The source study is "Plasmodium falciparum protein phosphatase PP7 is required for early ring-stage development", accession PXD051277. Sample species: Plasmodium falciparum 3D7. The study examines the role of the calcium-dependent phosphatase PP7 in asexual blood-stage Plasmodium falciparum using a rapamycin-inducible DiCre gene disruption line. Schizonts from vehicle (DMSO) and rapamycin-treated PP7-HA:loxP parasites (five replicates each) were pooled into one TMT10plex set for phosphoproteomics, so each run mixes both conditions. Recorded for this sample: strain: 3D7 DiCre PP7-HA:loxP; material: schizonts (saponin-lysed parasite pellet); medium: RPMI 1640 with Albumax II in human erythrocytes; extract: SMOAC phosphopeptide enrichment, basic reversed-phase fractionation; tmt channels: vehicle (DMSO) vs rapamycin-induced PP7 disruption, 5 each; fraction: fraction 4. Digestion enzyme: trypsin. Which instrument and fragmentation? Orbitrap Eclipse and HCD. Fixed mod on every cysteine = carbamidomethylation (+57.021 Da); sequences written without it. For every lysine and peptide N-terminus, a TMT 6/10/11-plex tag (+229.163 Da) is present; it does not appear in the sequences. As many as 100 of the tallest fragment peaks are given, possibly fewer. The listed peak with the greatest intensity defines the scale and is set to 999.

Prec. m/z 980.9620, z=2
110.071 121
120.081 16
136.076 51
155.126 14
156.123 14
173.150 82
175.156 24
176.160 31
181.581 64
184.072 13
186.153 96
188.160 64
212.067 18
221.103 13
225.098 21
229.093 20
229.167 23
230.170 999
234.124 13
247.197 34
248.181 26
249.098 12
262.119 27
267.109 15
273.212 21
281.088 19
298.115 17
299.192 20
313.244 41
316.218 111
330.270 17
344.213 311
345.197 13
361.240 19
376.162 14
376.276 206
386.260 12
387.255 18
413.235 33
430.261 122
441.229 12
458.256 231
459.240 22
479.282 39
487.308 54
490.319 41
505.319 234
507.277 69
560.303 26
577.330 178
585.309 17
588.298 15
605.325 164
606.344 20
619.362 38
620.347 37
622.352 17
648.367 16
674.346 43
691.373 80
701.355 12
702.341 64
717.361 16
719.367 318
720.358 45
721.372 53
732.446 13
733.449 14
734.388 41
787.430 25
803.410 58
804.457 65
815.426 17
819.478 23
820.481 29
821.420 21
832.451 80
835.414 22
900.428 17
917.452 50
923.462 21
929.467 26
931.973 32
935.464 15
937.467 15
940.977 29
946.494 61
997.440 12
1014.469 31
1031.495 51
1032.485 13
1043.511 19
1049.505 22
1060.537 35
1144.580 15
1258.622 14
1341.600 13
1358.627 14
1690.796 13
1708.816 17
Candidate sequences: {"NNFNINNS[Phospho]NDEK": "99%"}
Mods: phosphorylation on S8
Molecular formula: C73[13C]8H128N21[15N]2O31P
Monoisotopic mass: 1959.9093 Da
Mass error: +0.1 ppm
Intensity explained: 68%
Bonds covered: 11 of 11
From protein: Gamma-tubulin complex component, putative (PF3D7_1443600, Q8IL35)
Position in protein: 1513-1524
Order taken from the database: none
Fragment annotation:
m/z 376.28: y1+
m/z 505.32: y2+
m/z 620.35: y3+
m/z 734.39: y4+
m/z 344.21: b1+
m/z 458.26: b2+
m/z 605.33: b3+
m/z 719.37: b4+
m/z 832.45: b5+
m/z 946.49: b6+
m/z 1060.54: b7+
m/z 487.31: y2-H2O+
m/z 717.36: y4-NH3+
m/z 803.41: y5-H3PO4+
m/z 917.45: y6-H3PO4+
m/z 1031.50: y7-H3PO4+
m/z 1144.58: y8-H3PO4+
m/z 1258.62: y9-H3PO4+
m/z 441.23: b2-NH3+
m/z 588.30: b3-NH3+
m/z 701.36: b4-H2O+
m/z 702.34: b4-NH3+
m/z 815.43: b5-NH3+
m/z 929.47: b6-NH3+
m/z 1043.51: b7-NH3+
m/z 1358.63: b10-H3PO4+
m/z 316.22: a1+
m/z 430.26: a2+
m/z 577.33: a3+
m/z 691.37: a4+
m/z 804.46: a5+
m/z 931.97: precursor-H3PO4++
m/z 229.09: internal NN
m/z 234.12: internal NF-CO
m/z 262.12: internal NF
m/z 376.16: internal NFN
m/z 120.08: F immonium
m/z 230.17: cleaved tag